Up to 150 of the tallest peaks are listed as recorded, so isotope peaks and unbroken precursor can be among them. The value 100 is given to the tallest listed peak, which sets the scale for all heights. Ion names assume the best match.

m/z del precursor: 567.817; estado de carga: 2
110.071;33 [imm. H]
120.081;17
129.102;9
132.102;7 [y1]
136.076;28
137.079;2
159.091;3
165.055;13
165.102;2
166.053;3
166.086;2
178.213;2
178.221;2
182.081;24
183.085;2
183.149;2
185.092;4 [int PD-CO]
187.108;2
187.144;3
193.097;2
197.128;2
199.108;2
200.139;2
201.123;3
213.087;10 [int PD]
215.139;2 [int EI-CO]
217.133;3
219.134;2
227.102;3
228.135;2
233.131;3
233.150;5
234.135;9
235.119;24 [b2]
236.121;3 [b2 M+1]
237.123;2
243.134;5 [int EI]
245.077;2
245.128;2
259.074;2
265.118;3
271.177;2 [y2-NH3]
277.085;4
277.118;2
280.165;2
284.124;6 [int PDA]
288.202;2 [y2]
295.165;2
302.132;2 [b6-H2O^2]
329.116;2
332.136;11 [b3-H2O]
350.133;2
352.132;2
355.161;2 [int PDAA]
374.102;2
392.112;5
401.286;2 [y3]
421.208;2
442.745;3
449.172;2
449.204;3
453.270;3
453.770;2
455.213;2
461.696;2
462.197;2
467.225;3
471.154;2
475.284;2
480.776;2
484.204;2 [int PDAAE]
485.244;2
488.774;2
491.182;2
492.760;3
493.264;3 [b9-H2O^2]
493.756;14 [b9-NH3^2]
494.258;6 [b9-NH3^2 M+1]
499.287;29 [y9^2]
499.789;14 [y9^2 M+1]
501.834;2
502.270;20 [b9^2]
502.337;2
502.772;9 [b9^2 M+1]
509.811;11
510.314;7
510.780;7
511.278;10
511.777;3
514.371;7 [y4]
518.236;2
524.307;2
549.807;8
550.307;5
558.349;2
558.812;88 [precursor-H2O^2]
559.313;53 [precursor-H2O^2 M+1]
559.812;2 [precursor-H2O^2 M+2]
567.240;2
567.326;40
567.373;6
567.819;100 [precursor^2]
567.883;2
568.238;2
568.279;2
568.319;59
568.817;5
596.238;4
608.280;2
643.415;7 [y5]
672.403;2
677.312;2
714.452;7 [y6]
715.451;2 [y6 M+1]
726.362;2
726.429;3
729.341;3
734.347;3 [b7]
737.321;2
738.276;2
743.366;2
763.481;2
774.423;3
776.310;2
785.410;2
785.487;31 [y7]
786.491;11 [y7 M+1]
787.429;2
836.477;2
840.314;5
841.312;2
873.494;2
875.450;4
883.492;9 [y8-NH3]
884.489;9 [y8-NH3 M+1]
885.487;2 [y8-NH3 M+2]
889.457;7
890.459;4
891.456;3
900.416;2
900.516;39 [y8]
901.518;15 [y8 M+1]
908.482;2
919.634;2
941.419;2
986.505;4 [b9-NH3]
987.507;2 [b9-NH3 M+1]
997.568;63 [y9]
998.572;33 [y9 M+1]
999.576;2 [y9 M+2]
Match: HPDAAEILRL
Estimated confidence: near certain
Modifications: none
Intensity explained: 60%
From protein: CAP-Gly domain-containing linker protein 2 (CLIP2, Q9UDT6)
Species: Homo sapiens
Observed mass: 1133.619 Da
Order not fixed by the main ion series: none

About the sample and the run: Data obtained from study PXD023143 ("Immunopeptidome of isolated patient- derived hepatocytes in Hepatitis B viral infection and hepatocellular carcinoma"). Source organism: Homo sapiens. Sample conditions: extract: HLA-I bound peptides (immunoprecipitation). The peptides under study were measured in the absence of a protease digestion step. Data were collected with HCD fragmentation on Orbitrap Fusion Lumos.